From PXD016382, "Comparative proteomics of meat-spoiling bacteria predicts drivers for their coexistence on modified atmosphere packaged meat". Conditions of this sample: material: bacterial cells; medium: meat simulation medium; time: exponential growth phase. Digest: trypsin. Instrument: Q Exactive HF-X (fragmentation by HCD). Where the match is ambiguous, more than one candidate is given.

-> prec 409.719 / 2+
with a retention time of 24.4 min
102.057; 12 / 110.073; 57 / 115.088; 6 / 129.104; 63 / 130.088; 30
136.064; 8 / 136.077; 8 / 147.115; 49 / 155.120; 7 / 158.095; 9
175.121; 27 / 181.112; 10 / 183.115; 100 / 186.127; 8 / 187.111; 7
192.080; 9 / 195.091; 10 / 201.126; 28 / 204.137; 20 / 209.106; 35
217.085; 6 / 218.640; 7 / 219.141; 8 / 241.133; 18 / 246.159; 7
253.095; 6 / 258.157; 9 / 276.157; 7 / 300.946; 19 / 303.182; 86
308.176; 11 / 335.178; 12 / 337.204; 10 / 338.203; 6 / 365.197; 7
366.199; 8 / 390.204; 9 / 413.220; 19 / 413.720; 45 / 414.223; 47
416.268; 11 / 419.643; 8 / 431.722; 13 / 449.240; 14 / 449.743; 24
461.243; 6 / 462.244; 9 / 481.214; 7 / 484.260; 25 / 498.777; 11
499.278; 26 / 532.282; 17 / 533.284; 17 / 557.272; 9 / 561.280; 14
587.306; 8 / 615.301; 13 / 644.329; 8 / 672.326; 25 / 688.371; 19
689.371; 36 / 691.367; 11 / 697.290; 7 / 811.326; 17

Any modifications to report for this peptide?
No, none.

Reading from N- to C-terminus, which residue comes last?
K (lysine).

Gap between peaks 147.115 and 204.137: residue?
They sit 57.022 apart, and that matches glycine (G) (residue mass 57.021).

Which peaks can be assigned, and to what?
y1 +K 147.115, y2 +G 204.137, y3 +M 335.178, y5 +PE 561.280, b2 +TR 258.157, b4 +PE 484.260, b5 +M 615.301, b6 +G 672.326, y1-H2O 129.104, y1-NH3 130.088, y2-H2O 186.127, y2-NH3 187.111, b2-NH3 241.133, b3-H2O 337.204, a5 587.306, a6 644.329, E immonium 102.057

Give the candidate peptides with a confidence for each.
1. TRPEMGK, probability 95%

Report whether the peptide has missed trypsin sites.
The peptide contains none.

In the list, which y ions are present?
y1, y2, y3 and y5.

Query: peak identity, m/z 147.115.
The signal at m/z 147.115 is annotated y1: the last residue (K), charge 1+.